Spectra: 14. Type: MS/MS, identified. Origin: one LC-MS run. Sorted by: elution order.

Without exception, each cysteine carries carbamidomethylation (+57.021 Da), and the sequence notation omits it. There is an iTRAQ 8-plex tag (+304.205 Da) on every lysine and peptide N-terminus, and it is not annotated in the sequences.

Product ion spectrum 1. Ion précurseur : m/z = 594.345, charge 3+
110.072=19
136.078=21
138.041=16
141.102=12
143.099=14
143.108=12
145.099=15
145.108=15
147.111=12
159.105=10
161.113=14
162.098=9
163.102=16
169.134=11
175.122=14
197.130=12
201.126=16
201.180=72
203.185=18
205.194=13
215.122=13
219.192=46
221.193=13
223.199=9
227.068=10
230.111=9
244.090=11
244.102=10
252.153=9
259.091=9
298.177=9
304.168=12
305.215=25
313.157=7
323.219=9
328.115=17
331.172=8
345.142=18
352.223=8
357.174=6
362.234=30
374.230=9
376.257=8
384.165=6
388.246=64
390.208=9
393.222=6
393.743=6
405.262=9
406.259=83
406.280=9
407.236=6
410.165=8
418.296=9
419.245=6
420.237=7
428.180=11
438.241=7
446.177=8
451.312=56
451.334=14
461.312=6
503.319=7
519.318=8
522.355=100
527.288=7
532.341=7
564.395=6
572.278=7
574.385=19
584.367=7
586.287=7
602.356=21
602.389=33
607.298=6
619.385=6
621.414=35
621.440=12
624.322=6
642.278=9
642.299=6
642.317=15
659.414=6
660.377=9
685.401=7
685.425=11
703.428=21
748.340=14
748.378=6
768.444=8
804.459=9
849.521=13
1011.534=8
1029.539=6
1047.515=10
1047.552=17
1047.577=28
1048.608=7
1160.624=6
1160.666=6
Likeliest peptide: TPVTTQDLVAK (very high)
Precursor neutral mass: 1780.013 Da; Order taken from the database: none
Peak assignments:
  451.312 y1
  522.355 y2
  621.414 y3
  849.521 y5
  406.259 b1
  503.319 b2
  602.389 b3
  703.428 b4
  804.459 b5
  1047.552 b7
  1160.666 b8
  584.367 b3-18
  685.425 b4-18
  1029.539 b7-18
  574.385 a3
  298.177 PVT internal
  345.142 TQD internal
  357.174 QDL internal
  527.288 PVTTQ internal
  642.299 PVTTQD internal
  305.215 cleaved tag

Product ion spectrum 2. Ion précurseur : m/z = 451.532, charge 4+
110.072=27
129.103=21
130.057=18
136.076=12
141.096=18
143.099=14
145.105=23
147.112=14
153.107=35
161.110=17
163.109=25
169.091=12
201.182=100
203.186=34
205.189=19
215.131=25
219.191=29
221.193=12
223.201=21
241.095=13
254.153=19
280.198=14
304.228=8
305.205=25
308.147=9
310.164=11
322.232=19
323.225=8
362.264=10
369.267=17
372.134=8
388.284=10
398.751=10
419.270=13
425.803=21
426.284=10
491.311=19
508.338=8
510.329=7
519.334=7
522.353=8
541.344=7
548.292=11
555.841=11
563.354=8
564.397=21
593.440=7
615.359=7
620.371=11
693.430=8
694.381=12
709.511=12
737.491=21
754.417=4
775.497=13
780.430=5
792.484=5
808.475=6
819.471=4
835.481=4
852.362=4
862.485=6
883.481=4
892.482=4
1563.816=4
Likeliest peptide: KLMEEIK (high)
Precursor neutral mass: 1802.099 Da; Order taken from the database: I6-K7
Peak assignments:
  564.397 y2
  693.430 y3
  737.491 b1
  369.267 b1^2+
  425.803 b2^2+
  491.311 b3^2+
  555.841 b4^2+
  620.371 b5^2+
  709.511 a1
  305.205 cleaved tag

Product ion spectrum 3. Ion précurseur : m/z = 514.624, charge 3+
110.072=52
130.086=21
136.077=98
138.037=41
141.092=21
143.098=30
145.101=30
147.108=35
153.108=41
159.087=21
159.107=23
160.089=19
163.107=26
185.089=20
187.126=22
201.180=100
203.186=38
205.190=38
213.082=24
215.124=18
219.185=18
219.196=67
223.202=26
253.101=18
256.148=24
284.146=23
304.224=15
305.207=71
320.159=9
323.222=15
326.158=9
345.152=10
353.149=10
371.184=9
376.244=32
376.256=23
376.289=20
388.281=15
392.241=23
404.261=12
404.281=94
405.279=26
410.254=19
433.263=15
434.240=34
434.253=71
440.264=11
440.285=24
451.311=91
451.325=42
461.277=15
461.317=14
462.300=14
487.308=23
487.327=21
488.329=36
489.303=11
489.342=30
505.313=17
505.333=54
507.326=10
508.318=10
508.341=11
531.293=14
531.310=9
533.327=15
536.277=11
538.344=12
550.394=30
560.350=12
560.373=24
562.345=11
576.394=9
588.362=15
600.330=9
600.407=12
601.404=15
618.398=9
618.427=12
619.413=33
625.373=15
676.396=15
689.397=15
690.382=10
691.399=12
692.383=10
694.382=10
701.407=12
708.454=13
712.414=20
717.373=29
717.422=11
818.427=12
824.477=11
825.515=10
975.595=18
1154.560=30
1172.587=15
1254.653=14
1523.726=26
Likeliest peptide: EPWLSSSK (high)
Precursor neutral mass: 1540.850 Da; Order taken from the database: none
Peak assignments:
  451.325 y1
  538.344 y2
  625.373 y3
  712.414 y4
  825.515 y5
  434.253 b1
  531.310 b2
  717.373 b3
  694.382 y4-18
  404.261 y5-18^2+
  689.397 a3
  305.207 cleaved tag

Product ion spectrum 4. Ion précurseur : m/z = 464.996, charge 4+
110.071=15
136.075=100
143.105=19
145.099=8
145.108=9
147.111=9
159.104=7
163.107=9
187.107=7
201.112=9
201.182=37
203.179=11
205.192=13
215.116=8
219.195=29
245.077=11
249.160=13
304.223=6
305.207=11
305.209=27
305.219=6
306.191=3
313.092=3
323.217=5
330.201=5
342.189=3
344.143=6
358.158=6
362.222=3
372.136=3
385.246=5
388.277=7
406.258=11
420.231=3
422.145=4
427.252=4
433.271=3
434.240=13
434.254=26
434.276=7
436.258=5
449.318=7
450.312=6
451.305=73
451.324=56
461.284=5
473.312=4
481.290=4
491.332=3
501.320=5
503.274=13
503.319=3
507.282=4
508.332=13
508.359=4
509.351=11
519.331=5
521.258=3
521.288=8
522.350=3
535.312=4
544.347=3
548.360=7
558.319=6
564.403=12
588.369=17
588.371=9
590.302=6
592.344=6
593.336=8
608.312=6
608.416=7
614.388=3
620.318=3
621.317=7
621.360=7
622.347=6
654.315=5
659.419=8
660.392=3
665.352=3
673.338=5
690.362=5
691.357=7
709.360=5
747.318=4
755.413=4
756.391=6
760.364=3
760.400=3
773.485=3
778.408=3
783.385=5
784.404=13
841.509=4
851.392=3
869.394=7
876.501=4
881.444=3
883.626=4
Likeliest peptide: ESSTCFNYIK (very high)
Precursor neutral mass: 1855.955 Da; Order taken from the database: N7-Y8
Peak assignments:
  451.324 y1
  564.403 y2
  841.509 y4
  434.254 b1
  521.288 b2
  608.312 b3
  709.360 b4
  869.394 b5
  503.274 b2-18
  590.302 b3-18
  691.357 b4-18
  851.392 b5-18
  406.258 a1
  422.145 CFN internal
  136.075 immonium Y
  305.209 cleaved tag

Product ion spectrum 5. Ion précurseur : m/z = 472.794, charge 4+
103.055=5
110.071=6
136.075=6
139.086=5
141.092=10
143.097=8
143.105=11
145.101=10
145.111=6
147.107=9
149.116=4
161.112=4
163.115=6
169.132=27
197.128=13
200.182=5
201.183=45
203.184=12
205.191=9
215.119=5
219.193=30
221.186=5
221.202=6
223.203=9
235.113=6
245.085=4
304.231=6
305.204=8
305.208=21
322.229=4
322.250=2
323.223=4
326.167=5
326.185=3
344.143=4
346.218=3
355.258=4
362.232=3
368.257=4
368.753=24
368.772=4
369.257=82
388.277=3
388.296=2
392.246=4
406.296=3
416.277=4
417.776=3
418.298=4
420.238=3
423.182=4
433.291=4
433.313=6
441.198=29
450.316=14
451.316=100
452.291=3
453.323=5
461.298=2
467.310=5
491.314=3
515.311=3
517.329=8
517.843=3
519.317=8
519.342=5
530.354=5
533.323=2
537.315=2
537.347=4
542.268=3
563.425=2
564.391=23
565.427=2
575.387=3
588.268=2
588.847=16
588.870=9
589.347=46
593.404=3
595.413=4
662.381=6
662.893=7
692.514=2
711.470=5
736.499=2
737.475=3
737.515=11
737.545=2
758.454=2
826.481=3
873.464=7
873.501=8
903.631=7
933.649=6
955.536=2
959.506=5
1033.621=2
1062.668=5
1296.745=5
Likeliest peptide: KPVEDFLK (very high)
Precursor neutral mass: 1887.147 Da; Order taken from the database: none
Peak assignments:
  451.316 y1
  564.391 y2
  711.470 y3
  826.481 y4
  955.536 y5
  737.515 b1
  369.257 b1^2+
  417.776 b2^2+
  933.649 b3
  467.310 b3^2+
  1062.668 b4
  589.347 b5^2+
  662.893 b6^2+
  326.167 PVE internal
  344.143 VED internal
  441.198 PVED internal
  588.268 PVEDF internal
  305.208 cleaved tag

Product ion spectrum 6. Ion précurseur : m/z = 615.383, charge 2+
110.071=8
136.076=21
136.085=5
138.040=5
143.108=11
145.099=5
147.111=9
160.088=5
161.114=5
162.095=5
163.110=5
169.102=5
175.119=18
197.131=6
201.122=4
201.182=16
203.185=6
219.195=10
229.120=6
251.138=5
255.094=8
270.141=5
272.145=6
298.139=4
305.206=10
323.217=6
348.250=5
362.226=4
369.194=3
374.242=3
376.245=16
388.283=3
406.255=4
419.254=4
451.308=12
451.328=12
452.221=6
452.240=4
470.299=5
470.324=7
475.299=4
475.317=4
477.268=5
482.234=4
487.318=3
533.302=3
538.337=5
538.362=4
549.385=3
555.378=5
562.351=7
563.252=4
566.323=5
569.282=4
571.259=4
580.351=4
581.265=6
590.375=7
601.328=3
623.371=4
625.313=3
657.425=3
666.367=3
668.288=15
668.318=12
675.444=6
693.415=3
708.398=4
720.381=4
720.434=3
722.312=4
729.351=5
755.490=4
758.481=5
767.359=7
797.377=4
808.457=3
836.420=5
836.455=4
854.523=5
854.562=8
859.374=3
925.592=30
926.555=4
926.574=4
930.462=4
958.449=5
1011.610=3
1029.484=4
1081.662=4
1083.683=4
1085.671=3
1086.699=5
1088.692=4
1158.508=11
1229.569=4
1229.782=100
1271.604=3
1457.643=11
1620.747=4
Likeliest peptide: AVSIPVLAR (high)
Precursor neutral mass: 1228.751 Da; Order taken from the database: P5-A8
Peak assignments:
  175.119 y1
  555.378 y5
  755.490 y7
  854.562 y8
  376.245 b1
  475.317 b2
  562.351 b3
  675.444 b4
  538.337 y5-17
  419.254 y8-17^2+
  657.425 b4-18
  348.250 a1
  1229.782 precursor

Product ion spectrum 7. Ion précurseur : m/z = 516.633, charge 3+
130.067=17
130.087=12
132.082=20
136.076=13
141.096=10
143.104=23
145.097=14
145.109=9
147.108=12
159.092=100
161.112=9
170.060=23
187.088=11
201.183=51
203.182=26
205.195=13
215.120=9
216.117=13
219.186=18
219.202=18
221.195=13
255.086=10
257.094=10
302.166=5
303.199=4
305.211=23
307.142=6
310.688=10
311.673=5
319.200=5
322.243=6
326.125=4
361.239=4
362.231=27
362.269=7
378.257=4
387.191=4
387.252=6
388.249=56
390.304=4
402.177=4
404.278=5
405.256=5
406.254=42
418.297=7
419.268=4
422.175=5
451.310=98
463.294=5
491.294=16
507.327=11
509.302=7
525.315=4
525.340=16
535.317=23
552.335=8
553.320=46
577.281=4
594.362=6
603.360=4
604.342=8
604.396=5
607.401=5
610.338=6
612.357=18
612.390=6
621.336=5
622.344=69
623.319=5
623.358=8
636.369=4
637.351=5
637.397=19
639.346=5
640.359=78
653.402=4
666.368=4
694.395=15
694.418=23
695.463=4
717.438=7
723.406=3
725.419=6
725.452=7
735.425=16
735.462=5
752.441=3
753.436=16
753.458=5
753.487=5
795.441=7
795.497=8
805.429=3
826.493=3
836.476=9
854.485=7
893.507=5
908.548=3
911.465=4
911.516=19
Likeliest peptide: TFSLTGWK (very high)
Precursor neutral mass: 1546.877 Da; Order taken from the database: none
Peak assignments:
  451.310 y1
  637.397 y2
  319.200 y2^2+
  694.418 y3
  795.441 y4
  908.548 y5
  406.254 b1
  553.320 b2
  640.359 b3
  753.436 b4
  854.485 b5
  911.516 b6
  310.688 y2-17^2+
  535.317 b2-18
  622.344 b3-18
  735.425 b4-18
  836.476 b5-18
  893.507 b6-18
  378.257 a1
  525.340 a2
  612.357 a3
  725.452 a4
  826.493 a5
  302.166 SLT internal
  159.092 immonium W
  305.211 cleaved tag
  623.358 b3-18 M+1

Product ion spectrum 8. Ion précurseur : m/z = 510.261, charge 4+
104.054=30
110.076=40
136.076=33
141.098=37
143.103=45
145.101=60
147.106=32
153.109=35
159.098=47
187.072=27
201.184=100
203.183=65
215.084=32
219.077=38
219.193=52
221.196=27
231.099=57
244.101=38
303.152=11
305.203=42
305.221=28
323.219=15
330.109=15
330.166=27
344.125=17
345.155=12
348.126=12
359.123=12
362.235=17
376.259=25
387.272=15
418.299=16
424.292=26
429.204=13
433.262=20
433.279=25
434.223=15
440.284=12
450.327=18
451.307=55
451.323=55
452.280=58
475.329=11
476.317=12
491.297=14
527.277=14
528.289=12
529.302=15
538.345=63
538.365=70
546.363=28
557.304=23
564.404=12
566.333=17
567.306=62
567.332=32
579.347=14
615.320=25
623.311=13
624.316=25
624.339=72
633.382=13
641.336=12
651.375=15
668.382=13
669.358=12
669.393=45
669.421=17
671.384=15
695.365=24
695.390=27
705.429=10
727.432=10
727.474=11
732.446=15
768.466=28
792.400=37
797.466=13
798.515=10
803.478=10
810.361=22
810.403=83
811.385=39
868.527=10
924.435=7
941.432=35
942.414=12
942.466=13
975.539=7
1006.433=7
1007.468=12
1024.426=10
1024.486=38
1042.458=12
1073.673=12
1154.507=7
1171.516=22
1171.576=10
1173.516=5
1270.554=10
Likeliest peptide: FDGADMTEVVMSK (very high)
Precursor neutral mass: 2037.015 Da; Order taken from the database: none
Peak assignments:
  451.323 y1
  538.345 y2
  669.393 y3
  768.466 y4
  452.280 b1
  567.306 b2
  624.339 b3
  695.365 b4
  810.403 b5
  941.432 b6
  1042.458 b7
  1171.516 b8
  1270.554 b9
  651.375 y3-18
  792.400 b5-18
  1024.486 b7-18
  424.292 a1
  330.109 DMT-18 internal
  330.166 TEV internal
  348.126 DMT internal
  359.123 DGAD internal
  104.054 immonium M

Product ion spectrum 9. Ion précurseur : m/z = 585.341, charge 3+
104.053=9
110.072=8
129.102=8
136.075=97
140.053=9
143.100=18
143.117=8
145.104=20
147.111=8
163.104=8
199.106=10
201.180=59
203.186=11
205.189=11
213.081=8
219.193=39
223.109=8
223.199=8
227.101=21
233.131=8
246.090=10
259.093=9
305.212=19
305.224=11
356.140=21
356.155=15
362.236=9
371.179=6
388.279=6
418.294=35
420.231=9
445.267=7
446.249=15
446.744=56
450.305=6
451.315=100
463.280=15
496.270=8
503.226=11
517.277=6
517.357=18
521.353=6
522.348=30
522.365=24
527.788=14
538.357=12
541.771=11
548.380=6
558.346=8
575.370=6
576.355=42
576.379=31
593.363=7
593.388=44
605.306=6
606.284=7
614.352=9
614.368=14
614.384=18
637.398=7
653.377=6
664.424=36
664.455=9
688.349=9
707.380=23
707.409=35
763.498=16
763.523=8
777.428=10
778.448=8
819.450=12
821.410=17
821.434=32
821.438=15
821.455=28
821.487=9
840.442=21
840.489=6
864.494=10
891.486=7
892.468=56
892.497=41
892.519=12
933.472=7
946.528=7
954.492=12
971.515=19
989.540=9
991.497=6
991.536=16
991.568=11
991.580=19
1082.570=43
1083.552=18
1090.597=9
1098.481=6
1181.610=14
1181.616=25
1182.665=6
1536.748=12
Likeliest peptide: GTLMNAVVAAAK (very high)
Precursor neutral mass: 1753.001 Da; Order taken from the database: none
Peak assignments:
  451.315 y1
  522.348 y2
  593.388 y3
  664.424 y4
  763.498 y5
  362.236 b1
  463.280 b2
  576.355 b3
  707.409 b4
  821.455 b5
  892.497 b6
  991.568 b7
  1090.597 b8
  445.267 b2-18
  558.346 b3-18
  548.380 a3
  864.494 a6
  104.053 immonium M
  305.212 cleaved tag

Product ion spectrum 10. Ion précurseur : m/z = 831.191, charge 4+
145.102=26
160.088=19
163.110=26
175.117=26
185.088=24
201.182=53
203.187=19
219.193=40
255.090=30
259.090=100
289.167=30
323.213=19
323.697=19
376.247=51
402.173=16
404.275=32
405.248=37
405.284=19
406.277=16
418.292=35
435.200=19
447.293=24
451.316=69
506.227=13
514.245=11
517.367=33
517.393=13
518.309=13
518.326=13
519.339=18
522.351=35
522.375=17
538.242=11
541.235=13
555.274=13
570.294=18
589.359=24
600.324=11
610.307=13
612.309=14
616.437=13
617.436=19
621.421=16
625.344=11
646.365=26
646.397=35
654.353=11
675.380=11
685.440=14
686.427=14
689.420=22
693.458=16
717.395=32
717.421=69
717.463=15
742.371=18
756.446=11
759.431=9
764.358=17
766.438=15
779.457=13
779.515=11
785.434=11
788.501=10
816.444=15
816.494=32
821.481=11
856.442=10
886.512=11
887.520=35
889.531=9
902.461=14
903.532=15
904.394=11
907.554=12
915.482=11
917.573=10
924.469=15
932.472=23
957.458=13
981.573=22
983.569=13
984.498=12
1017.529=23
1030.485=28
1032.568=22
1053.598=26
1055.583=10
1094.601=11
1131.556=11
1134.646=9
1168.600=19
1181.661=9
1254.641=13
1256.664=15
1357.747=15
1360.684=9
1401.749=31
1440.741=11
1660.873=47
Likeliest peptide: AAAAGAVAPPPIPGSSVVTFTTM[+15.9949]QSAVAK (very high)
Precursor neutral mass: 3320.735 Da; Order taken from the database: P9-F20, T21-M23, S25-A26
Peak assignments:
  451.316 y1
  522.351 y2
  621.421 y3
  779.515 y5
  907.554 y6
  1256.664 y9
  376.247 b1
  447.293 b2
  518.326 b3
  589.359 b4
  646.397 b5
  717.421 b6
  816.494 b7
  887.520 b8
  889.531 y6-18
  886.512 y14-18^2+
  689.420 a6
  788.501 a7
  405.248 PPPI internal

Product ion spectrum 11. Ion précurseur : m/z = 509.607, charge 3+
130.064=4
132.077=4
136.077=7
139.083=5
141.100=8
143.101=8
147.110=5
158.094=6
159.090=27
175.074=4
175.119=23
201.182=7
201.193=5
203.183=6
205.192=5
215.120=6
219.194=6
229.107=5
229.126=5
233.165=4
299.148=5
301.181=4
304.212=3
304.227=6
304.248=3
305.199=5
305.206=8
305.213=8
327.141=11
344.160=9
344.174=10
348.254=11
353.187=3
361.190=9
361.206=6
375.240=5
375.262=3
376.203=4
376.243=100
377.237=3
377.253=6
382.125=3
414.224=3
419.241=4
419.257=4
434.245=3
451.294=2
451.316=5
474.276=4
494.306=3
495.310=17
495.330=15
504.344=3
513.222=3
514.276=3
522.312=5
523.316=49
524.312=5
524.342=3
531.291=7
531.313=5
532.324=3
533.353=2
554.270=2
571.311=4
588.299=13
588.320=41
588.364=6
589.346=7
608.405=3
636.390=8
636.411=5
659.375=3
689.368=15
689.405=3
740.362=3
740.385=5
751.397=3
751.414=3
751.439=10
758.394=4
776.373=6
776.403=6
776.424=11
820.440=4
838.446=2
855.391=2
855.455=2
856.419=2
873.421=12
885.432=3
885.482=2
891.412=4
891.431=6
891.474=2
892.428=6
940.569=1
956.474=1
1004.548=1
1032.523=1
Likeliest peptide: AFLDSTGGLWR (very high)
Precursor neutral mass: 1525.799 Da; Order taken from the database: none
Peak assignments:
  175.119 y1
  361.206 y2
  474.276 y3
  531.313 y4
  588.320 y5
  689.368 y6
  776.403 y7
  891.431 y8
  1004.548 y9
  376.243 b1
  523.316 b2
  636.411 b3
  751.439 b4
  838.446 b5
  158.094 y1-17
  344.174 y2-17
  229.126 y3-17^2+
  514.276 y4-17
  571.311 y5-17
  758.394 y7-18
  873.421 y8-18
  820.440 b5-18
  348.254 a1
  495.330 a2
  608.405 a3
  159.090 immonium W
  305.213 cleaved tag
  377.253 b1 M+1
  524.312 b2 M+1
  532.324 y4 M+1
  892.428 y8 M+1

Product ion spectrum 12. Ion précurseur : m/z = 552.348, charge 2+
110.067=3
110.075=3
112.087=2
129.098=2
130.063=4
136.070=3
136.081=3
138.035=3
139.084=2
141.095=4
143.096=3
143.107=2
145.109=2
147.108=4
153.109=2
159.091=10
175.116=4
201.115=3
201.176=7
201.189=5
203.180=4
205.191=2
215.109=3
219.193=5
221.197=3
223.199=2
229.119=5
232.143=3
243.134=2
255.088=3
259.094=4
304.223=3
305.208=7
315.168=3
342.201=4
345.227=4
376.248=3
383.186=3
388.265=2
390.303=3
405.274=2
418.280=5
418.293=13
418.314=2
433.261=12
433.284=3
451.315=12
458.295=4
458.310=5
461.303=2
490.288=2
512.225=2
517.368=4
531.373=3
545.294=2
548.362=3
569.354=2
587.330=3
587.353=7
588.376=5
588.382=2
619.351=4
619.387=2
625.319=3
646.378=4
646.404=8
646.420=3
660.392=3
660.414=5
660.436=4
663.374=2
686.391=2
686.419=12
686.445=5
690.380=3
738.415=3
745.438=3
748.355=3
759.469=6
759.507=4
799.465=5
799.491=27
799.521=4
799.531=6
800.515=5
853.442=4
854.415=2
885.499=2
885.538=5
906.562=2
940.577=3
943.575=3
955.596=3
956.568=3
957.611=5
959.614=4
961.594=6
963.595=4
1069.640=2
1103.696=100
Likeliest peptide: LVELLGR (high)
Precursor neutral mass: 1102.681 Da; Order taken from the database: none
Peak assignments:
  175.116 y1
  232.143 y2
  345.227 y3
  458.310 y4
  587.353 y5
  686.419 y6
  418.293 b1
  517.368 b2
  646.404 b3
  759.507 b4
  215.109 y2-17
  569.354 y5-18
  390.303 a1
  112.087 immonium R-17
  305.208 cleaved tag

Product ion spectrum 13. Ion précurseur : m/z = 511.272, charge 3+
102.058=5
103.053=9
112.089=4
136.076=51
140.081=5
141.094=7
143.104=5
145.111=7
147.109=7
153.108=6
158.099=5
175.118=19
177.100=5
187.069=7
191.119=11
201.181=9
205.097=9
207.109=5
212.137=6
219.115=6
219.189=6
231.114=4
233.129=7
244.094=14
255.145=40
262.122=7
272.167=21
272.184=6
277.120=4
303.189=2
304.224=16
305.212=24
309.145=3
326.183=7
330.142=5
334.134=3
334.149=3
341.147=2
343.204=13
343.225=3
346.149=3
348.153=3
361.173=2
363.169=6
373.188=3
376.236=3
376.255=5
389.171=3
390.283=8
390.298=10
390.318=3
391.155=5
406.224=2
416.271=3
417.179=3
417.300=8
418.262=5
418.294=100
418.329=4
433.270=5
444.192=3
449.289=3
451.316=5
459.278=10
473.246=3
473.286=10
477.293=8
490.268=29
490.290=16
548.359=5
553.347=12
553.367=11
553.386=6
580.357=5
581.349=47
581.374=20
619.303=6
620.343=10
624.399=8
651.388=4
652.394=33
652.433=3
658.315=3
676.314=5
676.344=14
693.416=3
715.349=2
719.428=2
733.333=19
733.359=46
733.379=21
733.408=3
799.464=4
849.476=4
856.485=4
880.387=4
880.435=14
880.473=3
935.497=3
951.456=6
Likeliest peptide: LYAFGGEFAPR (very high)
Precursor neutral mass: 1530.794 Da; Order taken from the database: none
Peak assignments:
  175.118 y1
  272.167 y2
  343.204 y3
  490.268 y4
  619.303 y5
  676.344 y6
  733.359 y7
  880.435 y8
  951.456 y9
  418.294 b1
  581.349 b2
  652.394 b3
  799.464 b4
  856.485 b5
  255.145 y2-17
  326.183 y3-17
  473.246 y4-17
  658.315 y6-18
  715.349 y7-18
  390.298 a1
  553.367 a2
  624.399 a3
  177.100 FG-28 internal
  187.069 GE internal
  191.119 AF-28 internal
  205.097 FG internal
  219.115 AF internal
  244.094 GGE internal
  262.122 FGG internal
  277.120 EF internal
  330.142 EFA-18 internal
  334.134 GEF internal
  348.153 EFA internal
  391.155 FGGE internal
  102.058 immonium E
  112.089 immonium R-17
  136.076 immonium Y
  305.212 cleaved tag

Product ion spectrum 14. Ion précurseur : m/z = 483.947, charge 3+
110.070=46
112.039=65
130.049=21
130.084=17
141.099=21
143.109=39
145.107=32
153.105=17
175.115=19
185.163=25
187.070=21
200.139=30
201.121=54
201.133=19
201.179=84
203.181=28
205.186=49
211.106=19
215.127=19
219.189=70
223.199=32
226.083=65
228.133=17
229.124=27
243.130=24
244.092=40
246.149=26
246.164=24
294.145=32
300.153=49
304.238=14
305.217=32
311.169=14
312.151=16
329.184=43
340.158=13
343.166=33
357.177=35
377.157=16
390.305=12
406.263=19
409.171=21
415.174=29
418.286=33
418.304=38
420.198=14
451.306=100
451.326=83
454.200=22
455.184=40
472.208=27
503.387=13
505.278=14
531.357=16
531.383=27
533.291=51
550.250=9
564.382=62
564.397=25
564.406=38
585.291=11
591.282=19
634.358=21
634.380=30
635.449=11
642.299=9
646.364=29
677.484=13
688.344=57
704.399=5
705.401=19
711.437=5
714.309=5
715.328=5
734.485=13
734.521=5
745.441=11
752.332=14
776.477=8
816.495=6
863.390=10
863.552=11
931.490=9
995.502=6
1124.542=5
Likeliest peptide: TLDAVLLNMR (high)
Precursor neutral mass: 1448.819 Da; Order taken from the database: N8-M9
Peak assignments:
  175.115 y1
  420.198 y3
  533.291 y4
  646.364 y5
  745.441 y6
  816.495 y7
  931.490 y8
  311.169 y8^3+
  406.263 b1
  634.380 b3
  705.401 b4
  305.217 cleaved tag

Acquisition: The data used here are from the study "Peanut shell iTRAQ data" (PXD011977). Sample: Arachis hypogaea. Enzyme: trypsin. Instrument of acquisition: TripleTOF 5600.